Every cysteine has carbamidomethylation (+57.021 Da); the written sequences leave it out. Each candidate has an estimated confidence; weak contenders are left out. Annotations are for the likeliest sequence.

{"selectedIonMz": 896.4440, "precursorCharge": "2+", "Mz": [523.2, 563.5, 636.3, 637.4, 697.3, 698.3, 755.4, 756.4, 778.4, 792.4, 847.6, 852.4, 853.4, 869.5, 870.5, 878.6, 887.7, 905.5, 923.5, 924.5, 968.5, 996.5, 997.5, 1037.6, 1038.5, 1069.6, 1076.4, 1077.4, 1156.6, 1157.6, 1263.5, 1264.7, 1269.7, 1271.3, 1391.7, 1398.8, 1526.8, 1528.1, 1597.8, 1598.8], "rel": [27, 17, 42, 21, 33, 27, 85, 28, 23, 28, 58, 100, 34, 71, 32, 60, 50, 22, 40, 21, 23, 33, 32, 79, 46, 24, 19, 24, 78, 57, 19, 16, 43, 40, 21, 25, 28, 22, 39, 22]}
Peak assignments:
ion	m/z
b6	523.2
b7	636.3
b7 iso1	637.4
y6	755.4
y6 iso1	756.4
y7-17	852.4
y7-17 iso1	853.4
y7	869.5
y7 iso1	870.5
p-18^2	887.7
b10-18	905.5
b10	923.5
b10 iso1	924.5
y8	968.5
b11	1037.6
b11 iso1	1038.5
y9	1069.6
y10	1156.6
y10 iso1	1157.6
y11	1269.7
b14	1391.7
y12	1398.8
y14	1526.8
y15	1597.8
y15 iso1	1598.8
Ranked matches:
* HGAGAEISTVNPEQYSK(+4.03), high
Modifications: a SILAC label on K17 | Elemental formula: C76H114[2H]4N22O28 | Error: -0.1 ppm | Intensity explained: 70% | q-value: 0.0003 | Measured neutral mass: 1790.873 Da | Order not shown by the fragments: H1-G2, G4-A5, P12-Q14, Y15-K17

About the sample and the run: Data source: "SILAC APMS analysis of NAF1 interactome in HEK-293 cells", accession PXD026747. The sample originates from Homo sapiens. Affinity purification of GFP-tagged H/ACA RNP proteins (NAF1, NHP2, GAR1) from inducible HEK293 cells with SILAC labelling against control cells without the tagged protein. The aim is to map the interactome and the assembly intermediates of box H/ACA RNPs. Experimental condition: strain: Flp-In T-REx 293; material: cells; time: 3 h induction. Protein cleavage by trypsin. Tandem mass spectra were obtained on LTQ Orbitrap Elite. Fragments were measured at unit resolution, so match them within 0.5 m/z.